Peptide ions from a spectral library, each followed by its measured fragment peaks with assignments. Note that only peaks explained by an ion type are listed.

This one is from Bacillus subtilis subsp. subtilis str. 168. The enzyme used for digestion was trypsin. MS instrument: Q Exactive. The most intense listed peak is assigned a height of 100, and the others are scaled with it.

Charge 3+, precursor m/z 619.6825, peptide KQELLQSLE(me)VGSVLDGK
<pre>
peak_mz: 101.071, int: 14.6, annotation: immonium Q;
peak_mz: 120.081, int: 6.3, annotation: b2-H2O 2+;
peak_mz: 129.102, int: 37.0, annotation: y1-H2O;
peak_mz: 147.113, int: 11.7, annotation: y1;
peak_mz: 157.097, int: 4.6, annotation: internal VG;
peak_mz: 173.129, int: 12.4, annotation: internal SL-CO;
peak_mz: 183.113, int: 5.1, annotation: internal SL-H2O;
peak_mz: 185.165, int: 23.5, annotation: internal VL-CO;
peak_mz: 186.124, int: 6.5, annotation: y2-H2O;
peak_mz: 187.108, int: 9.4, annotation: y2-NH3;
peak_mz: 198.088, int: 13.9, annotation: internal QS-H2O;
peak_mz: 201.124, int: 7.9, annotation: internal SL;
peak_mz: 204.134, int: 52.7, annotation: y2;
peak_mz: 213.160, int: 5.1, annotation: internal VL;
peak_mz: 215.139, int: 12.5, annotation: internal EL-CO;
peak_mz: 216.098, int: 4.3, annotation: internal QS;
peak_mz: 225.124, int: 7.2, annotation: internal EL-H2O;
peak_mz: 226.119, int: 23.1, annotation: internal VGS-H2O;
peak_mz: 240.135, int: 6.1, annotation: b2-NH3;
peak_mz: 242.150, int: 7.2, annotation: internal LQ;
peak_mz: 243.134, int: 4.2, annotation: internal EL;
peak_mz: 244.130, int: 11.7, annotation: internal VGS;
peak_mz: 257.154, int: 7.5, annotation: y5-H2O 2+;
peak_mz: 319.161, int: 42.0, annotation: y3;
peak_mz: 328.186, int: 11.4, annotation: internal VLD;
peak_mz: 344.183, int: 4.9, annotation: internal SLE(me);
peak_mz: 357.212, int: 4.3, annotation: internal GSVL;
peak_mz: 371.192, int: 5.3, annotation: internal QEL;
peak_mz: 432.245, int: 40.5, annotation: y4;
peak_mz: 472.240, int: 4.1, annotation: internal QSLE(me);
peak_mz: 482.261, int: 5.4, annotation: b4-NH3;
peak_mz: 499.288, int: 21.7, annotation: b4;
peak_mz: 531.314, int: 10.0, annotation: y5;
peak_mz: 612.371, int: 35.7, annotation: b5;
peak_mz: 657.354, int: 11.4, annotation: y7-H2O;
peak_mz: 675.368, int: 100.0, annotation: y7;
peak_mz: 740.430, int: 10.4, annotation: b6;
peak_mz: 756.425, int: 6.5, annotation: y8-H2O;
peak_mz: 774.435, int: 48.3, annotation: y8;
peak_mz: 809.449, int: 48.7, annotation: b7-H2O;
peak_mz: 827.463, int: 47.5, annotation: b7;
peak_mz: 899.482, int: 4.8, annotation: y9-H2O;
peak_mz: 917.492, int: 39.8, annotation: y9;
peak_mz: 922.538, int: 5.4, annotation: b8-H2O;
peak_mz: 923.515, int: 4.3, annotation: b8-NH3;
peak_mz: 940.547, int: 29.0, annotation: b8;
peak_mz: 1030.569, int: 4.2, annotation: y10;
peak_mz: 1083.599, int: 20.3, annotation: b9;
peak_mz: 1117.601, int: 5.8, annotation: y11
</pre>
Confidence in the match: 90%

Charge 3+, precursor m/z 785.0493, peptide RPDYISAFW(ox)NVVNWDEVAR
<pre>
peak_mz: 120.081, int: 100.0, annotation: immonium F;
peak_mz: 136.076, int: 21.8, annotation: immonium Y;
peak_mz: 159.092, int: 67.7, annotation: immonium W;
peak_mz: 191.118, int: 11.3, annotation: internal AF-CO;
peak_mz: 213.087, int: 20.1, annotation: internal PD;
peak_mz: 219.114, int: 12.4, annotation: internal AF;
peak_mz: 246.156, int: 11.0, annotation: y2;
peak_mz: 317.125, int: 10.9, annotation: internal W(ox)N;
peak_mz: 393.201, int: 11.6, annotation: b7-H2O 2+;
peak_mz: 589.293, int: 20.7, annotation: y5;
peak_mz: 645.334, int: 11.5, annotation: b5;
peak_mz: 693.327, int: 22.2, annotation: y11-H2O 2+;
peak_mz: 693.837, int: 10.5, annotation: y11-NH3 2+;
peak_mz: 732.371, int: 11.9, annotation: b6;
peak_mz: 775.375, int: 25.1, annotation: y6;
peak_mz: 803.410, int: 49.9, annotation: b7;
peak_mz: 889.420, int: 82.1, annotation: y7;
peak_mz: 950.479, int: 59.2, annotation: b8;
peak_mz: 984.457, int: 16.9, annotation: y16-NH3 2+;
peak_mz: 988.485, int: 97.7, annotation: y8;
peak_mz: 1087.534, int: 16.7, annotation: y9;
peak_mz: 1152.539, int: 26.8, annotation: b9;
peak_mz: 1201.575, int: 12.1, annotation: y10;
peak_mz: 1266.592, int: 69.3, annotation: b10;
peak_mz: 1365.658, int: 34.8, annotation: b11
</pre>
Confidence in the match: 90%

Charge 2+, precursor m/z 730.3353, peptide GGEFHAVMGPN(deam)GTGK
<pre>
peak_mz: 110.072, int: 50.6, annotation: immonium H;
peak_mz: 120.081, int: 15.1, annotation: immonium F;
peak_mz: 129.102, int: 76.0, annotation: y1-H2O;
peak_mz: 130.087, int: 14.3, annotation: y1-NH3;
peak_mz: 147.113, int: 40.9, annotation: y1;
peak_mz: 204.135, int: 73.9, annotation: y2;
peak_mz: 209.103, int: 12.6, annotation: internal HA;
peak_mz: 244.093, int: 46.4, annotation: b3;
peak_mz: 305.184, int: 20.9, annotation: y3;
peak_mz: 362.204, int: 100.0, annotation: y4;
peak_mz: 477.231, int: 26.5, annotation: y5;
peak_mz: 500.226, int: 39.8, annotation: a5;
peak_mz: 528.215, int: 40.4, annotation: b5;
peak_mz: 535.265, int: 22.1, annotation: y11 2+;
peak_mz: 571.258, int: 23.8, annotation: a6;
peak_mz: 574.283, int: 45.0, annotation: y6;
peak_mz: 599.258, int: 60.4, annotation: b6;
peak_mz: 631.310, int: 34.9, annotation: y7;
peak_mz: 698.326, int: 31.8, annotation: b7;
peak_mz: 762.348, int: 39.5, annotation: y8;
peak_mz: 886.388, int: 21.1, annotation: b9;
peak_mz: 914.437, int: 14.3, annotation: y10-H2O;
peak_mz: 932.445, int: 52.4, annotation: y10
</pre>
Confidence in the match: 99%